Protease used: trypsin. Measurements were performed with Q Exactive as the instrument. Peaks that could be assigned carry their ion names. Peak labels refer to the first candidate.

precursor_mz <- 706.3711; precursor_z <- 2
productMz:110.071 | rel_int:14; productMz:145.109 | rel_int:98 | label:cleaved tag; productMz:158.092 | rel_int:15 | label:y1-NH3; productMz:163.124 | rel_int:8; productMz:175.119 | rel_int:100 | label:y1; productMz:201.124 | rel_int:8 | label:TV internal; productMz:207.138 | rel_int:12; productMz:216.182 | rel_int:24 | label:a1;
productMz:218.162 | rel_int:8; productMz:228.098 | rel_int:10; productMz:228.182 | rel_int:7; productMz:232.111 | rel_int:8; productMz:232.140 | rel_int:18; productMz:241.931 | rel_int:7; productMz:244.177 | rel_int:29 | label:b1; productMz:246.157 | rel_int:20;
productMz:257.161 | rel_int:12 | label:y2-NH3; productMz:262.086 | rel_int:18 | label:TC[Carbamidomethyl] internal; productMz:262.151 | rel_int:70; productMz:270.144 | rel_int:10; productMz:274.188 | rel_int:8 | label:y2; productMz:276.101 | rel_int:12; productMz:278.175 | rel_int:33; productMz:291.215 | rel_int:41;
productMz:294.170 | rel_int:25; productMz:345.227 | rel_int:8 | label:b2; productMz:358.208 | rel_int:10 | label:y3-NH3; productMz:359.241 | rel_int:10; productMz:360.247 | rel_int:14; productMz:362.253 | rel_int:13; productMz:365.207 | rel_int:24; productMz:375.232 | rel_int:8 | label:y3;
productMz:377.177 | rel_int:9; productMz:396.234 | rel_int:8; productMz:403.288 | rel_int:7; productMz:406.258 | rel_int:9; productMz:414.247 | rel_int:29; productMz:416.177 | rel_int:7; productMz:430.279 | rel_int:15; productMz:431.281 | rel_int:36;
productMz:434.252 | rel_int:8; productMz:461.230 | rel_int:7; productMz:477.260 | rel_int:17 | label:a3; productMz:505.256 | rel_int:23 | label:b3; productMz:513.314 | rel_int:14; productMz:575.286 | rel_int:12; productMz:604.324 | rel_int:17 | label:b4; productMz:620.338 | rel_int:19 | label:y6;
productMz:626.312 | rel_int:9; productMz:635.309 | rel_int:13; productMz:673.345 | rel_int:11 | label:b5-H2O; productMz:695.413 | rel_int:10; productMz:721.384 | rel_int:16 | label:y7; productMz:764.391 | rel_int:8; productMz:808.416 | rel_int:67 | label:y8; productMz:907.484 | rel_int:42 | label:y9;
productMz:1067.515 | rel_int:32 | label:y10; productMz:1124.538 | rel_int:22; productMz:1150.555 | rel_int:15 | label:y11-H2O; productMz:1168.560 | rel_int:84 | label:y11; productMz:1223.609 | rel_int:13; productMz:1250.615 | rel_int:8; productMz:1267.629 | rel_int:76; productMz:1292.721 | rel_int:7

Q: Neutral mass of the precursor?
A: 1410.728 Da, from (m/z − 1.00728) × 2.

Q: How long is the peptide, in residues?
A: 12 residues.

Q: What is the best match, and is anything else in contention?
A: [iTRAQ4plex]-VTC[Carbamidomethyl]VSTGSTTVR - 99%

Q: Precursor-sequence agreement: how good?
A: Calculation gives m/z 706.3702, hence an error of +1.3 ppm.